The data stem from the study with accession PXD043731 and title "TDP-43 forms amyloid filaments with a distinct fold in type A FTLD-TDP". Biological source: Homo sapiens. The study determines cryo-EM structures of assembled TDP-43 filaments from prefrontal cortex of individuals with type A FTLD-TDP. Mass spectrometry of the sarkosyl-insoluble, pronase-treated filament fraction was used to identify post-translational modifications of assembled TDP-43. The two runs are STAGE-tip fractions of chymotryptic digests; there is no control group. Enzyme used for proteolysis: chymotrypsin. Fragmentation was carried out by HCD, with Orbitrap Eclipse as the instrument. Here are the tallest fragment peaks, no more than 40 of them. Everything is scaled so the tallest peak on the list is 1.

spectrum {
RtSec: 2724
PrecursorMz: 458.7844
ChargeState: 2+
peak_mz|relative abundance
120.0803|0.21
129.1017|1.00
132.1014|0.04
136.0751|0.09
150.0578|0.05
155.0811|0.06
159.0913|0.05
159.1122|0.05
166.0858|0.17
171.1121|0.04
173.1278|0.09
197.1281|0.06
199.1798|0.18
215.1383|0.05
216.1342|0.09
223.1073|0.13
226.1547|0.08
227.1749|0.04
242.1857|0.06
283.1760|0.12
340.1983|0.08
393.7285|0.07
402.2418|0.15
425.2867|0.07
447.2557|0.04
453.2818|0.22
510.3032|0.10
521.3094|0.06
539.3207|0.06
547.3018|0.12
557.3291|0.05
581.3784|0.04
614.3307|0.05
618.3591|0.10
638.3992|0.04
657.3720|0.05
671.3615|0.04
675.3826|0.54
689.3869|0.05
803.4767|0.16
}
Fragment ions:
ion	m/z
y1 +F	166.0858
y2 +G	223.1073
y5 +KGL	521.3094
y6 +P	618.3591
y7 +G	675.3826
y8 +K	803.4767
y8++	402.2418
b2 +IK	242.1857
b6	581.3784
y8-NH3++	393.7285
KGP internal	283.1760
GPKG internal	340.1983
PKGLG internal	453.2818
imm. F	120.0803
Candidate: IKGPKGLGF [moderate, 80%]; LKGPKGLGF [very low, 15%]
Leucine and isoleucine cannot be told apart here.
Neutral mass: 915.554 Da